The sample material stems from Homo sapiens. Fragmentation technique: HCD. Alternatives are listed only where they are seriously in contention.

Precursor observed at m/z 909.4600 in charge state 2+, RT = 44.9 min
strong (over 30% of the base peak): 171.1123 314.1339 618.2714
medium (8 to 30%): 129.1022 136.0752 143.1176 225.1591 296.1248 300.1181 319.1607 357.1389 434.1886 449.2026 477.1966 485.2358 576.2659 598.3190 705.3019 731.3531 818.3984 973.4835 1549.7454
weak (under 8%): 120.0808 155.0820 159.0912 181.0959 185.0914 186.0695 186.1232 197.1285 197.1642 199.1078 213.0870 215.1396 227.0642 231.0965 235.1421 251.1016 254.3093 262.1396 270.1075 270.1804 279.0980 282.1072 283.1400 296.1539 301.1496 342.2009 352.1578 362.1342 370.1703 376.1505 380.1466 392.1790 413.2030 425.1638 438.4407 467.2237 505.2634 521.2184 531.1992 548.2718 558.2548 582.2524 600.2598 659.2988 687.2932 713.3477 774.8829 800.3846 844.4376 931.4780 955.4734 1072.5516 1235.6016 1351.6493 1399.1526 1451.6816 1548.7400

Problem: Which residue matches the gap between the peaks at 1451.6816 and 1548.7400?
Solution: With a residue mass of 97.0528, proline (P) matches the gap of 97.0584.

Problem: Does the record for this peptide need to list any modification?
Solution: The answer is no.

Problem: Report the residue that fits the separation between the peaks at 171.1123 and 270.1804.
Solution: Observed 99.0681, residue mass 99.0684, matched to valine (V).

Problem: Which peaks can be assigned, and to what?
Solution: {"y2": 262.1396, "y3": 319.1607, "y4": 434.1886, "y5": 521.2184, "y6": 618.2714, "y7": 731.3531, "y8": 844.4376, "y9": 973.4835, "y10": 1072.5516, "y11": 1235.6016, "y13": 1451.6816, "y14": 1548.7400, "y14^2": 774.8829, "b2": 171.1123, "b3": 270.1804, "y3-H2O": 301.1496, "y6-H2O": 600.2598, "y7-H2O": 713.3477, "y9-H2O": 955.4734, "a2": 143.1176, "internal-PT-H2O": 181.0959, "internal-PS": 185.0914, "internal-GK": 186.1232, "internal-VP": 197.1285, "internal-PT": 199.1078, "internal-DY-CO": 251.1016, "internal-DY": 279.0980, "internal-PSD-H2O": 282.1072, "internal-PTD-H2O": 296.1248, "internal-PSD": 300.1181, "internal-PTD": 314.1339, "internal-VEI": 342.2009, "internal-PSDG": 357.1389, "internal-TDY-H2O": 362.1342, "internal-TDY": 380.1466, "internal-YVE": 392.1790, "internal-VPTD": 413.2030, "internal-PTDY": 477.1966, "internal-PSDGK": 485.2358, "internal-YVEI": 505.2634, "internal-PTDYV": 576.2659, "imm. Y": 136.0752, "y14+i": 1549.7454}

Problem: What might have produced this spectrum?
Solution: GLVPTDYVEILPSDGKD (0.99)